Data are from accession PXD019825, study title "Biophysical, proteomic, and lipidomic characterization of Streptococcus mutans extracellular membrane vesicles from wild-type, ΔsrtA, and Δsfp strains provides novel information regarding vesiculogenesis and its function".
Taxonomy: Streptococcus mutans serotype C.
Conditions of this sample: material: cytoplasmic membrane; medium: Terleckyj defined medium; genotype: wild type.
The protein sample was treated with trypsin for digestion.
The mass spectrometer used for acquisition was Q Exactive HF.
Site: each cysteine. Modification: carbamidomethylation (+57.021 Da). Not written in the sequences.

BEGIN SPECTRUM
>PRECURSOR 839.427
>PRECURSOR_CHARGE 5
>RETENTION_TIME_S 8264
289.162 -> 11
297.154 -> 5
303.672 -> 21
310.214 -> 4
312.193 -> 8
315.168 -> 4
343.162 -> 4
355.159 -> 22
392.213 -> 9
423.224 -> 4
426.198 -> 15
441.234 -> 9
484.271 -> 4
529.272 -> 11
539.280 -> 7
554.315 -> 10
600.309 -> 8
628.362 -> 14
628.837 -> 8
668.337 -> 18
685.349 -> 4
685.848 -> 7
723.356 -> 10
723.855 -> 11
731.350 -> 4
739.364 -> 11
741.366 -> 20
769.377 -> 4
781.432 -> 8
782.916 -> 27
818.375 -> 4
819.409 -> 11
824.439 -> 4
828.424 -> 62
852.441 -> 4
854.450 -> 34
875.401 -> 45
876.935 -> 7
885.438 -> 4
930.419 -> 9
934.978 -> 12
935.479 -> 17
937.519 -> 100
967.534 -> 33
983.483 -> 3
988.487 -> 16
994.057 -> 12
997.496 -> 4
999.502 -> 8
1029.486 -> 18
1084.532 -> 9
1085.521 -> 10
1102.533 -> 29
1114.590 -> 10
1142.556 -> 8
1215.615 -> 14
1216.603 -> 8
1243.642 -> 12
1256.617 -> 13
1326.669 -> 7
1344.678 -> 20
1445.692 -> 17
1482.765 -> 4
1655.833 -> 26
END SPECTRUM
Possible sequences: {"FGNTHALILFETPQEALEAIEGGVPITELNIGSMAHSTGK": "99%"}
Elemental formula: C186H294N48O60S
Theoretical neutral mass: 4192.1151 Da
Matched intensity: 58%
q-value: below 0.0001
Source protein: PTS system mannose-specific EIIAB component (IGS65_009095, A0AAX1K2V9)
Residues: 241-280
Organism: Streptococcus mutans
Observed mass: 4192.099 Da
Order taken from the database: F1-L7, F10-E11, T12-A16, L17-I20, G22-V24, P25-I26, T27-E28, S37-K40
Matched peaks: 392.213: y4, 529.272: y5, 600.309: y6, 731.350: y7, 818.375: y8, 875.401: y9, 988.487: y10, 1102.533: y11, 1215.615: y12, 1445.692: y14, 723.356: y14 2+, 1655.833: y16, 828.424: y16 2+, 934.978: y19 2+, 999.502: y20 2+, 741.366: b7, 854.450: b8, 967.534: b9, 484.271: b9 2+, 1243.642: b11, 885.438: b16 2+, 819.409: y16-H2O 2+, 1326.669: b12-H2O, 876.935: b16-NH3 2+, 997.496: b18-H2O 2+, 310.214: internal-VPI, 312.193: internal-PIT, 343.162: internal-EGGV, 355.159: internal-PQE, 426.198: internal-PQEA, 441.234: internal-PITE, 539.280: internal-PQEAL, 554.315: internal-PITEL, 723.855: y14 2+ isotope, 935.479: y19 2+ isotope